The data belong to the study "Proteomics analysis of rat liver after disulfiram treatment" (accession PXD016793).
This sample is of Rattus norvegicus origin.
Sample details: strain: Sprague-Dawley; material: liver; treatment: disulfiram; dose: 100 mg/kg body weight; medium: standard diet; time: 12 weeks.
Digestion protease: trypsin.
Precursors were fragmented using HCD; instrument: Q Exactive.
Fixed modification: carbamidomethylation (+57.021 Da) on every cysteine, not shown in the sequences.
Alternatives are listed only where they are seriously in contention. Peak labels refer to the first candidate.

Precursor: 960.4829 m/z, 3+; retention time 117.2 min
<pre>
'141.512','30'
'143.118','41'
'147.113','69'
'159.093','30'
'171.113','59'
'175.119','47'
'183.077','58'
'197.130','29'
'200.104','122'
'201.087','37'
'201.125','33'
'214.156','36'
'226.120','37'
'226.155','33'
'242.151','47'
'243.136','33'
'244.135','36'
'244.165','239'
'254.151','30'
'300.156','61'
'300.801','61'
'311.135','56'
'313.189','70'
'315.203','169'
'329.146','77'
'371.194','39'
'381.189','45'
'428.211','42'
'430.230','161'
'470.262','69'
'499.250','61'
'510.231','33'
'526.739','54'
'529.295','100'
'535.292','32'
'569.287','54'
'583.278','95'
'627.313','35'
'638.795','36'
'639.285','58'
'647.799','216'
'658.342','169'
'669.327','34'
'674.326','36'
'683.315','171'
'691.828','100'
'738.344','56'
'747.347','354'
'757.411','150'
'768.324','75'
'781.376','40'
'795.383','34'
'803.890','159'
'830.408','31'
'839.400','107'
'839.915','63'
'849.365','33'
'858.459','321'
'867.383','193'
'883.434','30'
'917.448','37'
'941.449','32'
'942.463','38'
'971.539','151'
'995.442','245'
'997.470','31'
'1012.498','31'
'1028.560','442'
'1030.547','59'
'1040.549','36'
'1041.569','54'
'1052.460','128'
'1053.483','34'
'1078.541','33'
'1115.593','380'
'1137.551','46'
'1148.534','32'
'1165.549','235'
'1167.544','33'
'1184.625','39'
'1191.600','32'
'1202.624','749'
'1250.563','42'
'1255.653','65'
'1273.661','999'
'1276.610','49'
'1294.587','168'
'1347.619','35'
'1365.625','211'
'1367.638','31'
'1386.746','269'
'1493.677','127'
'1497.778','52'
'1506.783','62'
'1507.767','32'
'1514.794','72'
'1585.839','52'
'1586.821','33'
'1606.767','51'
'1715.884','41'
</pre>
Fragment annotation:
- y1 +K, 147.113
- y2 +P, 244.165
- y3 +A, 315.203
- y4 +D, 430.230
- y5 +V, 529.295
- y6 +E, 658.342
- y7 +V, 757.411
- y8 +T, 858.459
- y9 +L, 971.539
- y10 +G, 1028.560
- y11 +S, 1115.593
- y12 +S, 1202.624
- y13 +A, 1273.661
- y14 +I, 1386.746
- y15 +Q, 1514.794
- y16 +A, 1585.839
- b3 +KN(deam)H, 381.189
- b4 +E, 510.231
- b6 +EE, 768.324
- b7 +V, 867.383
- b8 +Q, 995.442
- b9 +G, 1052.460
- b9^2, 526.739
- b10 +L, 1165.549
- b10^2, 583.278
- b11 +E, 1294.587
- b11^2, 647.799
- b12 +A, 1365.625
- b12^2, 683.315
- b13 +Q, 1493.677
- b13^2, 747.347
- b14 +I, 1606.767
- b14^2, 803.890
- b15^2 +A, 839.400
- y2-H2O, 226.155
- y12-H2O, 1184.625
- y13-H2O, 1255.653
- y15-NH3, 1497.778
- y26-NH3^2, 1367.638
- b2-H2O, 226.120
- b5-H2O^2, 311.135
- b7-H2O, 849.365
- b10-NH3, 1148.534
- b11-H2O^2, 638.795
- b12-H2O, 1347.619
- b13-H2O^2, 738.344
- b14-NH3^2, 795.383
- b15-H2O^2, 830.408
- b22-NH3^2, 1167.544
- a10, 1137.551
- int GL-CO, 143.118
- int GL, 171.113
- int EA-H2O, 183.077
- int AQ, 200.104
- int EA, 201.087
- int TV, 201.125
- int QI-CO, 214.156
- int QI, 242.151
- int LE, 243.136
- int GLE, 300.156
- int AQI, 313.189
- int EAQ, 329.146
- int GLEA, 371.194
- int QGLE, 428.211
Likeliest peptide: KN(deam)HEEEVQGLEAQIASSGLTVEVDAPK
Assignment confidence: more likely than not, 75%